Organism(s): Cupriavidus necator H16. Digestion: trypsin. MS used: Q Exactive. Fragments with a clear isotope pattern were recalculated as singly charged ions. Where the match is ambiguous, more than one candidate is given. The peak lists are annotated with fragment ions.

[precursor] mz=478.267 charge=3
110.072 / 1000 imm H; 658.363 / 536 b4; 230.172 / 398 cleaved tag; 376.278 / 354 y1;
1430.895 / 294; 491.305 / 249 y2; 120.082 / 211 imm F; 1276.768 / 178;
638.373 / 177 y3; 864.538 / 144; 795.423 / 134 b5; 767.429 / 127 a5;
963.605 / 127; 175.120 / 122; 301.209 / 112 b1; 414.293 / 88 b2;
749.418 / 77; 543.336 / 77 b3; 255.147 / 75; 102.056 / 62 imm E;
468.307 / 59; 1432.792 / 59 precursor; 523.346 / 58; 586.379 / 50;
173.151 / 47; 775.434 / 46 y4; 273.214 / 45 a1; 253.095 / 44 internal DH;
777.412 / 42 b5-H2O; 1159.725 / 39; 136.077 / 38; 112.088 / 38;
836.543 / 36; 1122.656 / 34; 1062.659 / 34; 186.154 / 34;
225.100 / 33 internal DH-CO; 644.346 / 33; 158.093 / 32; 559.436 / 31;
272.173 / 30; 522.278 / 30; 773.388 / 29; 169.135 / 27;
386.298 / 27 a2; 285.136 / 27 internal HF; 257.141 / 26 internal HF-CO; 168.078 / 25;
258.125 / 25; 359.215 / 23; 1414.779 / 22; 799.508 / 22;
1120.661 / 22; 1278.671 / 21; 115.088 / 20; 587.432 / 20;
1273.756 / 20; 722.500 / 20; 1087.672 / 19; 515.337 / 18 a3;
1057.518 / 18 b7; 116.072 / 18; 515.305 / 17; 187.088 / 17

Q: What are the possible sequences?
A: (+229.16)-AIEDHFDK(+229.16)
Chance of being right: 0.99

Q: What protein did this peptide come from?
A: UTP--glucose-1-phosphate uridylyltransferase (galU, Q0K840), residues 64 to 71.